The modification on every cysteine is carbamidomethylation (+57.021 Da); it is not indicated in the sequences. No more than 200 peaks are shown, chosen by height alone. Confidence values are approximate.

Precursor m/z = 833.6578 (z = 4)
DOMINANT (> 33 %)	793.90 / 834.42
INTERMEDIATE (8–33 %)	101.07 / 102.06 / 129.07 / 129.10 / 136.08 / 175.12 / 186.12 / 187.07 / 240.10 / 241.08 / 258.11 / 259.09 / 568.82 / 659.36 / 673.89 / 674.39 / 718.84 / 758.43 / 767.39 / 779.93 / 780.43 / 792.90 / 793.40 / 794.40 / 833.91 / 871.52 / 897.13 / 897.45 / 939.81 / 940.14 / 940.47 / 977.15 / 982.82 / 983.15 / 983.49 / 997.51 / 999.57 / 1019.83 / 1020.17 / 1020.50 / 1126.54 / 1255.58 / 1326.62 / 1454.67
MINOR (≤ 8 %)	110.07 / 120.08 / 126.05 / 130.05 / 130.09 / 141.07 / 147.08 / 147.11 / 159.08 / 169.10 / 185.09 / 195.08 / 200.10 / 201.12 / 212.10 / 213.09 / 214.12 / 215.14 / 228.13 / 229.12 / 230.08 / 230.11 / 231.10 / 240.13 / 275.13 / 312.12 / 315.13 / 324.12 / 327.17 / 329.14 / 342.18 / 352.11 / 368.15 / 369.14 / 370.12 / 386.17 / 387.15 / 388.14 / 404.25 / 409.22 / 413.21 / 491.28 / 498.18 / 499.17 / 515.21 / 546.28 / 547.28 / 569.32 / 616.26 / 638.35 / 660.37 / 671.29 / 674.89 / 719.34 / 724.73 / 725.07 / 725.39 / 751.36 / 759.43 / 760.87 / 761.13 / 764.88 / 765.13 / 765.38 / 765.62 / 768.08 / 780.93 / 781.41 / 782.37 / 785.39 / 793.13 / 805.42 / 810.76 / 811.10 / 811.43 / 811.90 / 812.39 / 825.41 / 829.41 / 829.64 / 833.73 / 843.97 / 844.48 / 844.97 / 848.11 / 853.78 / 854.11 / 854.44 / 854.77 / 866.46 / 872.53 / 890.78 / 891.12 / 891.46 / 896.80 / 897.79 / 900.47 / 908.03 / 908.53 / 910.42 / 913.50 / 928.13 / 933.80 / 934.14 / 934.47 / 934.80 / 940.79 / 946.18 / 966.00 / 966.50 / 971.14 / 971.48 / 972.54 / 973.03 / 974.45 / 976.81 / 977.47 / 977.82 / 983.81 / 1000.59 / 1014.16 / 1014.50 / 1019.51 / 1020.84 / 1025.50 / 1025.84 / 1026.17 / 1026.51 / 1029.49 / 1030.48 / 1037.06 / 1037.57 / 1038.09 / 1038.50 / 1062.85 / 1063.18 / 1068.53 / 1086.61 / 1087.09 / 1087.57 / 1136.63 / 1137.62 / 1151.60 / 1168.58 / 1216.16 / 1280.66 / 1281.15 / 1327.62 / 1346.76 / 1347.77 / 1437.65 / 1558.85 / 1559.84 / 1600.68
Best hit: AGEQEEEEEEVEEKKPDPLHQLVLHFSR, near certain, 99%
Elemental formula: C144H223N39O52
Calculated monoisotopic mass: 3330.6004 Da
Precursor mass error: +0.5 ppm
Explained intensity: 40%
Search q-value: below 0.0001
Species: Mus musculus
Observed mass: 3330.602 Da
Residues the ladder does not order: A1-G2, P16-D17, P18-L19, F26-S27
Fragment assignments: {"175.12": "y1", "409.22": "y3", "546.28": "y4", "659.36": "y5", "758.43": "y6", "871.52": "y7", "999.57": "y8", "1136.63": "y9", "568.82": "y9^2", "1346.76": "y11", "673.89": "y11^2", "1558.85": "y13", "779.93": "y13^2", "843.97": "y14^2", "908.03": "y15^2", "972.54": "y16^2", "1037.06": "y17^2", "1086.61": "y18^2", "724.73": "y18^3", "810.76": "y20^3", "853.78": "y21^3", "896.80": "y22^3", "939.81": "y23^3", "982.82": "y24^3", "1025.50": "y25^3", "1068.53": "y26^3", "129.07": "b2", "258.11": "b3", "386.17": "b4", "515.21": "b5", "491.28": "y8-18^2", "240.10": "b3-18", "368.15": "b4-18", "369.14": "b4-17", "498.18": "b5-17", "101.07": "a2", "230.11": "a3", "829.41": "p-17^4", "315.13": "int. GEQ", "370.12": "int. EEE-18", "387.15": "int. EQE", "388.14": "int. EEE", "102.06": "imm(E)", "110.07": "imm(H)", "120.08": "imm(F)", "547.28": "y4 isotope", "569.32": "y9^2 isotope", "660.37": "y5 isotope", "674.39": "y11^2 isotope", "674.89": "y11^2 2nd isotope", "725.07": "y18^3 isotope", "759.43": "y6 isotope", "780.43": "y13^2 isotope", "780.93": "y13^2 2nd isotope", "811.10": "y20^3 isotope", "811.43": "y20^3 2nd isotope", "844.48": "y14^2 isotope", "872.53": "y7 isotope", "908.53": "y15^2 isotope", "940.14": "y23^3 isotope", "940.47": "y23^3 2nd isotope", "983.15": "y24^3 isotope", "983.49": "y24^3 2nd isotope", "983.81": "y24^3 3rd isotope", "1025.84": "y25^3 isotope", "1026.17": "y25^3 2nd isotope", "1026.51": "y25^3 3rd isotope", "1347.77": "y11 isotope", "1559.84": "y13 isotope"}

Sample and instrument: The sample was taken from Mus musculus. Sample details: genotype: wild type; material: skeletal muscle; extract: integral membrane fraction (carbonate-extracted); time: adult. Proteins were digested with trypsin.